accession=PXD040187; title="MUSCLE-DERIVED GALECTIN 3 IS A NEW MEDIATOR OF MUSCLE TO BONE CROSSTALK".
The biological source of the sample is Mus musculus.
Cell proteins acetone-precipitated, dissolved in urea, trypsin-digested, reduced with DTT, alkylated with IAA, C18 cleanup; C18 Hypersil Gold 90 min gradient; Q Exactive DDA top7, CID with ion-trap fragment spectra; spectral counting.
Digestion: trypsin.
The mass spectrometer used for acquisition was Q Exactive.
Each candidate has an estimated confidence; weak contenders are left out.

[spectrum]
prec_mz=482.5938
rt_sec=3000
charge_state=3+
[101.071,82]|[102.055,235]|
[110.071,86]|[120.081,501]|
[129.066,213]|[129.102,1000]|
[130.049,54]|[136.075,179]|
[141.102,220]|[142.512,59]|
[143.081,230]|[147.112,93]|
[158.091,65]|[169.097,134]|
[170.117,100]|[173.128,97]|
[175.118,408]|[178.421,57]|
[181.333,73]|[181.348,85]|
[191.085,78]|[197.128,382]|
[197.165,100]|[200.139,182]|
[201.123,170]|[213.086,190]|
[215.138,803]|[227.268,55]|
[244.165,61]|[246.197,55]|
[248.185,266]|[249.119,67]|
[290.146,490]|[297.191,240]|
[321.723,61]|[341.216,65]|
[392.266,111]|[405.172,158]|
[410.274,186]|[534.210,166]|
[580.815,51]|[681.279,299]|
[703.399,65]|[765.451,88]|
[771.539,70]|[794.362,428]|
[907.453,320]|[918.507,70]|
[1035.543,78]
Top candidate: EIPAKIIFEDDR - firm
Mods: none
Calculated monoisotopic mass: 1444.7562 Da
Error: +2.3 ppm
Share of listed intensity explained: 53%
Cleavages seen: 8 of 11
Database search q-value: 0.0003
Protein: Adenosine 5'-monophosphoramidase HINT1 (Hint1, P70349)
Protein's organism: Mus musculus
Residues the ladder does not order: E1-A4
Fragment ions:
215.138 → a2
120.081 → imm. F
290.146 → y2
794.362 → y6
175.118 → y1
907.453 → y7
681.279 → y5
297.191 → int. PAK
102.055 → a1
141.102 → int. PA-28
410.274 → int. IPAK
200.139 → int. AK
534.210 → y4
405.172 → y3
169.097 → int. PA
1035.543 → y8
158.091 → y1-17